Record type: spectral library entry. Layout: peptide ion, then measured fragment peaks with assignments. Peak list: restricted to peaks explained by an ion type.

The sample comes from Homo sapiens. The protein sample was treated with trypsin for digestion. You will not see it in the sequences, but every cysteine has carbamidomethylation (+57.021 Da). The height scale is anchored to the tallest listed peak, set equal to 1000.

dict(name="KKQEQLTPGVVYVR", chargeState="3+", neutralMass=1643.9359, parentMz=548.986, m_z=np.array([129.10, 136.08, 155.08, 175.12, 254.15, 274.18, 395.23, 420.23, 437.25, 536.32, 635.39, 642.36, 692.41, 789.46]), relInt=np.array([74, 31, 84, 208, 178, 41, 372, 62, 156, 286, 87, 54, 353, 1000]), assignment=["b2 2+", "Y immonium", "internal-PG", "y1", "internal-PGV", "y2", "y7 2+", "y3-NH3", "y3", "y4", "y5", "b5", "y6", "y7"])
Estimated confidence: secure, 99%

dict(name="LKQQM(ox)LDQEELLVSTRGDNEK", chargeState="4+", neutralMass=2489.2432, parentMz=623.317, m_z=np.array([129.10, 130.09, 147.11, 199.18, 215.14, 227.17, 240.10, 241.08, 242.19, 243.13, 244.09, 258.11, 258.14, 259.09, 261.12, 390.20, 437.23, 453.71, 503.25, 517.24, 559.79, 616.33, 645.34, 671.85, 680.86, 736.37, 745.37, 800.39, 800.90, 819.40, 873.45, 889.41, 906.42, 1005.49, 1118.58, 1231.68]), relInt=np.array([1000, 200, 252, 172, 231, 78, 72, 233, 244, 189, 176, 49, 59, 201, 50, 204, 71, 448, 700, 70, 846, 542, 84, 298, 574, 99, 309, 108, 318, 81, 77, 100, 682, 445, 241, 72]), assignment=["y1-H2O", "y1-NH3", "y1", "internal-LL-CO", "internal-EL-CO", "internal-LL", "internal-QE-H2O", "internal-EE-H2O", "b2", "internal-EL", "internal-DQ", "internal-QE", "y2-H2O", "internal-EE", "internal-M(ox)L", "y3", "b7 2+", "y8 2+", "y9 2+", "internal-QQM(ox)L", "y10 2+", "y11 2+", "b5", "y12-H2O 2+", "y12 2+", "y13-H2O 2+", "y13 2+", "y14-H2O 2+", "y14-NH3 2+", "y7", "b7", "y8-NH3", "y8", "y9", "y10", "y11"])
Estimated confidence: secure, 99%

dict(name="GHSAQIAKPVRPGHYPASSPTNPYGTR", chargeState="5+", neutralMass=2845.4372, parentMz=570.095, m_z=np.array([136.08, 141.10, 167.09, 169.10, 171.11, 175.12, 181.10, 195.09, 199.11, 238.12, 256.13, 264.11, 282.12, 287.14, 295.14, 297.16, 313.15, 333.19, 335.15, 343.16, 479.60, 479.94, 481.21, 496.25, 533.96, 566.30, 576.28, 589.99, 593.30, 618.99, 644.36, 648.00, 665.34, 707.35, 718.90, 800.43, 918.97]), relInt=np.array([97, 23, 98, 65, 33, 44, 72, 314, 26, 37, 26, 75, 84, 32, 36, 405, 35, 257, 28, 34, 28, 31, 83, 265, 143, 46, 72, 121, 1000, 27, 31, 83, 85, 117, 81, 278, 31]), assignment=["Y immonium", "internal-PA-CO", "a2", "internal-PA", "internal-PT-CO", "y1", "internal-PT-H2O", "b2", "internal-PT", "internal-PAS-H2O", "internal-PAS", "b3-H2O", "b3", "internal-SAQ", "internal-PTN-H2O", "y5 2+", "internal-PTN", "y3", "b4-H2O", "internal-PASS", "b14 3+", "b14 3+ 13C", "b5", "y4", "b15 3+", "b16 3+", "b6-H2O", "b17 3+", "y5", "b18 3+", "internal-PVRPGH", "b19 3+", "b7", "y6", "b14 2+", "b15 2+", "b18-H2O 2+"])
Estimated confidence: secure, 99%

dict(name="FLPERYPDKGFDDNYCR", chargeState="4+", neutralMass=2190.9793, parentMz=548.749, m_z=np.array([120.08, 136.08, 175.12, 233.16, 261.16, 335.15, 383.20, 443.72, 498.21, 546.27, 595.22, 612.25, 644.62, 727.28, 758.34, 842.31, 917.89, 989.37, 1046.39]), relInt=np.array([1000, 76, 62, 751, 135, 74, 62, 144, 140, 200, 47, 285, 546, 217, 229, 218, 57, 58, 273]), assignment=["F immonium", "Y immonium", "y1", "a2", "b2", "y2", "internal-PER", "b7-NH3 2+", "y3", "internal-PERY", "y4-NH3", "y4", "y15 3+", "y5", "internal-PERYPD", "y6", "y14 2+", "y7", "y8"])
Estimated confidence: probable, 90%

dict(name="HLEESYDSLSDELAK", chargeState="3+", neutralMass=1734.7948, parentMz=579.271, m_z=np.array([129.10, 130.09, 136.08, 147.11, 175.07, 185.06, 200.14, 201.12, 203.07, 215.14, 218.15, 223.15, 243.13, 245.08, 251.15, 331.23, 332.11, 358.16, 362.18, 442.27, 445.19, 460.27, 509.23, 568.28, 575.30, 596.27, 662.33, 731.34, 741.32, 759.33, 775.42, 862.45, 874.37, 943.38, 961.39, 977.48]), relInt=np.array([178, 54, 949, 121, 40, 57, 50, 32, 134, 40, 247, 243, 61, 56, 491, 78, 294, 43, 180, 43, 144, 182, 200, 49, 229, 427, 1000, 68, 192, 50, 268, 69, 60, 179, 72, 182]), assignment=["y1-H2O", "y1-NH3", "Y immonium", "y1", "internal-DS-CO", "internal-DS-H2O", "y2-H2O", "y2-NH3", "internal-DS", "internal-LE-CO", "y2", "a2", "internal-LE", "internal-DE", "b2", "y3", "internal-SDE", "internal-DEL", "b3-H2O", "y4-H2O", "internal-LSDE", "y4", "b4", "a5", "y5", "b5", "y6", "a6", "b6-H2O", "b6", "y7", "y8", "b7", "b8-H2O", "b8", "y9"])
Estimated confidence: secure, 99%